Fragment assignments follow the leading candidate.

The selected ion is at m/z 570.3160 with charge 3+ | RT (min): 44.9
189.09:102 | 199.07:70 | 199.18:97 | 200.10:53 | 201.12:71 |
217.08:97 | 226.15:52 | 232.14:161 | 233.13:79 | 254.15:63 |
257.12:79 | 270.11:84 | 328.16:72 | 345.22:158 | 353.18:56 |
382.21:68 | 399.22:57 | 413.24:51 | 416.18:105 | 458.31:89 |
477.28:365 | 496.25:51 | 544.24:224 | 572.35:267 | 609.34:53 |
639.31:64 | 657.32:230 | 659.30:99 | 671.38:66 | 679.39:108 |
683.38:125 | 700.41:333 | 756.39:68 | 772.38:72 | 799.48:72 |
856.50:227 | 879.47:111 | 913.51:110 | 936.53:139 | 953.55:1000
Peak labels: y2 +GR at 232.14, y3 +I at 345.22, y4 +L at 458.31, y5 +N at 572.35, y6 +Q at 700.41, y7 +V at 799.48, y8 +G at 856.50, y9 +P at 953.55, y9 2+ at 477.28, b2 +DT at 217.08, b4 +AQ at 416.18, b5 +Q at 544.24, b6 +I at 657.32, b7 +V at 756.39, y6-NH3 at 683.38, y9-NH3 at 936.53, b2-H2O at 199.07, b3-H2O at 270.11, b6-H2O at 639.31, a2 at 189.09, internal AQ at 200.10, internal VPG at 254.15, internal QQ at 257.12, internal AQQ at 328.16, internal PGVQ at 382.21, internal PGVQN at 496.25, internal PGVQNL at 609.34
Rank 1: DTAQQIVPGVQNLIGR (99%)
Elemental formula: C73H125N23O24 | Precursor mass error: -0.4 ppm | Matched intensity: 81% | Bond coverage: 12 of 15 | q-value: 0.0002

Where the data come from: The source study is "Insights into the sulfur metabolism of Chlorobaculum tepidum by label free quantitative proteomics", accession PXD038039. The sample was prepared from Chlorobaculum tepidum TLS. Sample conditions: material: extracellular sulfur globules; time: 40 hours post incubation. Digestion enzyme: trypsin. Fragmentation technique: HCD.